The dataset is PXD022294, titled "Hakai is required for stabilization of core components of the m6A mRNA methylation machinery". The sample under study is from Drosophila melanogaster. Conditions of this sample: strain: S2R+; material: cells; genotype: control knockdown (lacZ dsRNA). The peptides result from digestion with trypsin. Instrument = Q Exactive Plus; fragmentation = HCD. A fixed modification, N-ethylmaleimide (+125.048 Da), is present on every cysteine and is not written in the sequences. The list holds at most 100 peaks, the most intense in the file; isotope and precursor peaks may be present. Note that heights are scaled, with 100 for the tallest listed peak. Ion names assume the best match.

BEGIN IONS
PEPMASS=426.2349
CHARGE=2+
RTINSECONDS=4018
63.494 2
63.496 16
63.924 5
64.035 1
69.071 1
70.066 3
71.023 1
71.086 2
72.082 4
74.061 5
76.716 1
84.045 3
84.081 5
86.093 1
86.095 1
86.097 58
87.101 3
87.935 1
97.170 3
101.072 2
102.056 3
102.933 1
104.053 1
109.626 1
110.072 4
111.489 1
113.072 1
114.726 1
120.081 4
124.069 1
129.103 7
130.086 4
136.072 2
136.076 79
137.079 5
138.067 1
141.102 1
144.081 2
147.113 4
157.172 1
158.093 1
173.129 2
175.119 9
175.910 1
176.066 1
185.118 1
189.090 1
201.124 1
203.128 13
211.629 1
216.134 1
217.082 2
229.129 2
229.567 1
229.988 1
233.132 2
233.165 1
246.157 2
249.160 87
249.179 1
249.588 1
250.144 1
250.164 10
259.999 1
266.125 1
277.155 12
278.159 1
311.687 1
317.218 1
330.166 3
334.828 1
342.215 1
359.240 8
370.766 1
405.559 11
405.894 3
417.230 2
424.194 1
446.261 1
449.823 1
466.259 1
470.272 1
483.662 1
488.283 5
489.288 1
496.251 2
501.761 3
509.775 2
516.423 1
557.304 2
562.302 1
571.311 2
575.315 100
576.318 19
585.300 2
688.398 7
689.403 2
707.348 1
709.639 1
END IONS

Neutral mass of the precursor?
In daltons, 850.455, from (m/z − 1.00728) × 2.

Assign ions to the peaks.
175.12 y1+, 246.16 y2+, 359.24 y3+, 488.28 y4+, 575.32 y5+, 688.40 y6+, 277.16 b2+, 158.09 y1-NH3+, 229.13 y2-NH3+, 342.22 y3-NH3+, 470.27 y4-H2O+, 557.30 y5-H2O+, 249.16 a2+, 417.23 precursor-H2O++, 173.13 internal IS-CO, 201.12 internal IS, 217.08 internal SE, 330.17 internal ISE, 84.05 imm. E-H2O, 86.10 imm. L/I, 102.06 imm. E, 136.08 imm. Y, 87.10 imm. L/I iso1, 137.08 imm. Y iso1, 278.16 b2+ iso1, 489.29 y4+ iso1, 576.32 y5+ iso1, 689.40 y6+ iso1

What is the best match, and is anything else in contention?
YISELAR
Posterior probability: 99%

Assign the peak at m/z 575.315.
m/z 575.315 is due to y5+, that is, the last 5 residues (SELAR), charge 1+.

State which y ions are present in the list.
y1, y2, y3, y4, y5 and y6.